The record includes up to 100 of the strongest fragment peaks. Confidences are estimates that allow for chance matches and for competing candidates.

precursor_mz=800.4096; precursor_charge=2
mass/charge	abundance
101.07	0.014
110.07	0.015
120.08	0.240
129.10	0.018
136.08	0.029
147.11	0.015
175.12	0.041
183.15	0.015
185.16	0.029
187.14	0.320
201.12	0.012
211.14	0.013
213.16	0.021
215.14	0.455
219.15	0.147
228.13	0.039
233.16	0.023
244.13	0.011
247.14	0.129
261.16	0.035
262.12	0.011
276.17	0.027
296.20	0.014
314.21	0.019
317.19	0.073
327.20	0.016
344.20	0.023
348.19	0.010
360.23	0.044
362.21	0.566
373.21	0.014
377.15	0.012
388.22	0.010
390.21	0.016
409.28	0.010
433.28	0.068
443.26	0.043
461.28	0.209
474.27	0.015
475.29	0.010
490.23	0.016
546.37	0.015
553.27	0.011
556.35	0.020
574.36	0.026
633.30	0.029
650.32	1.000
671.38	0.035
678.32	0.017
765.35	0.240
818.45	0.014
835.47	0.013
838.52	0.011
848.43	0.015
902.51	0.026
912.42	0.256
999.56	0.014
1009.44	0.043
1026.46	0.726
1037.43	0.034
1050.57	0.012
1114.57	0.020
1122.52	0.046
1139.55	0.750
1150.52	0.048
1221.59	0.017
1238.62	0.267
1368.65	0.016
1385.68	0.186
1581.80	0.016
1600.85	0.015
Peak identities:
175.12	y1 +R
276.17	y2 +T
390.21	y3 +N
553.27	y4 +Y
650.32	y5 +P
765.35	y6 +D
912.42	y7 +F
1026.46	y8 +N
1139.55	y9 +I
1238.62	y10 +V
1385.68	y11 +F
215.14	b2 +TL
362.21	b3 +F
461.28	b4 +V
574.36	b5 +I
835.47	b7 +NF
633.30	y5-NH3
1009.44	y8-NH3
1122.52	y9-NH3
1221.59	y10-NH3
1368.65	y11-NH3
344.20	b3-H2O
443.26	b4-H2O
556.35	b5-H2O
671.38	b6-NH3
818.45	b7-NH3
187.14	a2
433.28	a4
546.37	a5
185.16	int. VI-CO
213.16	int. VI
219.15	int. FV-CO
228.13	int. IN
233.16	int. LF-CO
247.14	int. FV
261.16	int. LF
262.12	int. NF
327.20	int. VIN
360.23	int. LFV
377.15	int. NFD
474.27	int. FVIN
490.23	int. INFD
120.08	Imm-F
136.08	Imm-Y
Assignment: TLFVINFDPYNTR [secure]
PTMs: none
Chemical formula: C75H110N18O21
Precursor error: -2.9 ppm
Share of listed intensity explained: 93%
Cleavages seen: 11 of 12
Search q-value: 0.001
Observed mass: 1598.805 Da

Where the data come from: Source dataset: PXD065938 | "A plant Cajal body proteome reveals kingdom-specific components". The sample was prepared from Nicotiana benthamiana. enzyme=trypsin. Charge deconvolution was applied to those fragments whose charge was readable.